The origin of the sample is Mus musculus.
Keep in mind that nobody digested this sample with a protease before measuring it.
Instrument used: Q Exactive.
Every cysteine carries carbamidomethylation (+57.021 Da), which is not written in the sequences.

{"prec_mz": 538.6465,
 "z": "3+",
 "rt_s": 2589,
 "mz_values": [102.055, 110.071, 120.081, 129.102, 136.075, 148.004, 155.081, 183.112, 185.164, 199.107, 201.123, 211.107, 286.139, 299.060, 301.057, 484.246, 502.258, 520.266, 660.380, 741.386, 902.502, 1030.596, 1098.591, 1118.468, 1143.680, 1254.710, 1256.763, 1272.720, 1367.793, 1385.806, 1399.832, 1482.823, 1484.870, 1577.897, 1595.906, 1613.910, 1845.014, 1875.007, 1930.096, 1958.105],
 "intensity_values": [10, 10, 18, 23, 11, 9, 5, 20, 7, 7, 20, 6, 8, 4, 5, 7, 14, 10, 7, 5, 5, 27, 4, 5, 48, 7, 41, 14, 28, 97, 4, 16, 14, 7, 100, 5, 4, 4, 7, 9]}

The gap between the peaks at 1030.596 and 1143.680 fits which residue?
The gap equals 113.084 and corresponds to leucine or isoleucine (L/I), which has a residue mass of 113.084.

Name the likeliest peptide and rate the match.
EVELLKIERRSEL
Match confidence: 99%

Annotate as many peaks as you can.
- 660.38: y5
- 902.50: y7
- 1030.60: y8
- 1143.68: y9
- 1256.76: y10
- 1385.81: y11
- 1484.87: y12
- 1482.82: b12
- 1367.79: y11-H2O
- 211.11: b2-H2O
- 102.06: a1
- 201.12: a2
- 1613.91: parent

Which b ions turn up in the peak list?
b12.